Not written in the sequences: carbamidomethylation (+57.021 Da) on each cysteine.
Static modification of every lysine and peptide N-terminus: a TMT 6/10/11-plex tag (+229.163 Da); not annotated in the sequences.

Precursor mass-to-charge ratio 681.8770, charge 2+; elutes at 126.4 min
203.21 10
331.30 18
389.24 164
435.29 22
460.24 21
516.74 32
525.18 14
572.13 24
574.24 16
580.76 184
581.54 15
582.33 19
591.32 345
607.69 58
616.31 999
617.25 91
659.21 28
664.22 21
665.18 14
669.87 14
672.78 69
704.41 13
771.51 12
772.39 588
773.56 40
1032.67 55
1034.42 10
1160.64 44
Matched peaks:
ion	m/z
y(2)	203.21
y(3)	331.30
y(5)	591.32
b(4)	659.21
b(5)	772.39
b(7)	1032.67
b(8)	1160.64
precursor-H2O²⁺	672.78
b(5) isotope	773.56
Proposed peptide: VTDNLPYQAL - almost certain, 99%
Molecular formula: C59[13C]4H100N13[15N]O19
Monoisotopic mass: 1361.7394 Da
Error: +0.1 ppm
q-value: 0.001
Neutral mass: 1361.739 Da
Residues the ladder does not order: V1-N4, P6-Y7, A9-L10

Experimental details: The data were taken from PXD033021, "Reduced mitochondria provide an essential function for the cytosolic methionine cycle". The material is from Paratrimastix pyriformis. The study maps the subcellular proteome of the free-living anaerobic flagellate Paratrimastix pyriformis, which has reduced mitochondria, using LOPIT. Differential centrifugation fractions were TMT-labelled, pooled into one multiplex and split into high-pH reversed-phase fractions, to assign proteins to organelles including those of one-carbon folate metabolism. The digestion used trypsin. Fragment spectra were generated by CID and measured on Orbitrap Fusion. Fragment masses are of low resolution, good to about 0.5 m/z.